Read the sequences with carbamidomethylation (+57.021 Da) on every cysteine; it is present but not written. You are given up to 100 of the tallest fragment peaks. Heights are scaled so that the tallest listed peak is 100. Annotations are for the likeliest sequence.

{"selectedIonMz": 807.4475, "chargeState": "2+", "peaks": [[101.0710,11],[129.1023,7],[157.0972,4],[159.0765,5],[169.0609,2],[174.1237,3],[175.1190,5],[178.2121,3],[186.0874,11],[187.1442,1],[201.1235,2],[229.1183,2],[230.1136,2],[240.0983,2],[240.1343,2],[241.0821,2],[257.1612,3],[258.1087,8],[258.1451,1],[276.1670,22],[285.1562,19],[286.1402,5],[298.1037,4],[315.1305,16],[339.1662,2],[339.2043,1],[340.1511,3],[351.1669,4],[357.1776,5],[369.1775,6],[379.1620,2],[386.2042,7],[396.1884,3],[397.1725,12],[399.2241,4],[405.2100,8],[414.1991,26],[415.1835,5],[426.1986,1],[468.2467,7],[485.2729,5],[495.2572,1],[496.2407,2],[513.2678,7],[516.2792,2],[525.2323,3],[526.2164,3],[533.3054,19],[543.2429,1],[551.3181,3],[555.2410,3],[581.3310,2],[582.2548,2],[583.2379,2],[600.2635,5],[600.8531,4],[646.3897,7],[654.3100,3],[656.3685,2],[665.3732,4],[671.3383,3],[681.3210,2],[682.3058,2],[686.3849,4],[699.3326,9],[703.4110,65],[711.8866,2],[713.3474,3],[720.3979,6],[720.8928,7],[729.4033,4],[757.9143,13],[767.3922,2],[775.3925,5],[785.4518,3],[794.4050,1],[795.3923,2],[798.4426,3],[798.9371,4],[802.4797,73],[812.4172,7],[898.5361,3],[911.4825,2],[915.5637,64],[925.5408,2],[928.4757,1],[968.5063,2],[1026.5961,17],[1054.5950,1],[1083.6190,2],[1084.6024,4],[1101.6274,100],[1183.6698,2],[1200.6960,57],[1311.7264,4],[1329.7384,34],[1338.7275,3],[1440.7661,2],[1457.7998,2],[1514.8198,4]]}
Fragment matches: none made
Peptide: not identified

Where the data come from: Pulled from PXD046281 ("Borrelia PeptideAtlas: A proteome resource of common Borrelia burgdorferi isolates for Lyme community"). Source species: Borreliella burgdorferi. Experimental condition: run type: fraction series; strain: B31-5A4; extract: total proteome, high pH reversed-phase fractionation; fraction: fraction 3.